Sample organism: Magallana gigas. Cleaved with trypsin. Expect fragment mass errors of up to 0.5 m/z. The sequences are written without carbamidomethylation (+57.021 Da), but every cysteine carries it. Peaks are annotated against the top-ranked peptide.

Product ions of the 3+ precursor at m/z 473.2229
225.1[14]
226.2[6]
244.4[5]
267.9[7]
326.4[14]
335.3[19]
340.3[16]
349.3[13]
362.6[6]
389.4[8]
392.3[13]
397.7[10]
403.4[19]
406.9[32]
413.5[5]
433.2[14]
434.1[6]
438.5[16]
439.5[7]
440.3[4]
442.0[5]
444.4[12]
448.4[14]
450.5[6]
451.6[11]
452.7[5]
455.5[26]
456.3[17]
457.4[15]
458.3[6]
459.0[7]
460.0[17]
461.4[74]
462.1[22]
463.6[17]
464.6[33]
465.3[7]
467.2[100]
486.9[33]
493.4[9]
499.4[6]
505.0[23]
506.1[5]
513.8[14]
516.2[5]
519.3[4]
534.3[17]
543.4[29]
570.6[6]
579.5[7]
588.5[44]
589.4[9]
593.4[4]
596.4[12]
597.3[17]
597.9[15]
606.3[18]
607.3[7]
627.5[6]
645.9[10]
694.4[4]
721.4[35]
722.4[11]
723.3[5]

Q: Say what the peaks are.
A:
| m/z | ion |
|---|---|
| 392.3 | y3 |
| 606.3 | y5 |
| 721.4 | y6 |
| 493.4 | y8^2 |
| 597.3 | y10^2 |
| 225.1 | b2 |
| 433.2 | b4 |
| 534.3 | b5 |
| 349.3 | b6^2 |
| 406.9 | b7^2 |
| 513.8 | b9^2 |
| 516.2 | b5-H2O |
| 340.3 | b6-H2O^2 |
| 448.4 | b8-H2O^2 |
| 467.2 | p-H2O^3 |
| 607.3 | y5 isotope |
| 722.4 | y6 isotope |

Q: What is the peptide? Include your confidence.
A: {"SHAHTYDTIMNK": "almost certain"}

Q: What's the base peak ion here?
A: m/z 467.2: p-H2O^3, the whole peptide after loss of water.

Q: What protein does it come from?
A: Uncharacterized protein (A0A8W8ISU9), residues 189 to 200; it is shared, with other genes numbering 1.

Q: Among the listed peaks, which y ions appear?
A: y3, y5, y6, y8 and y10.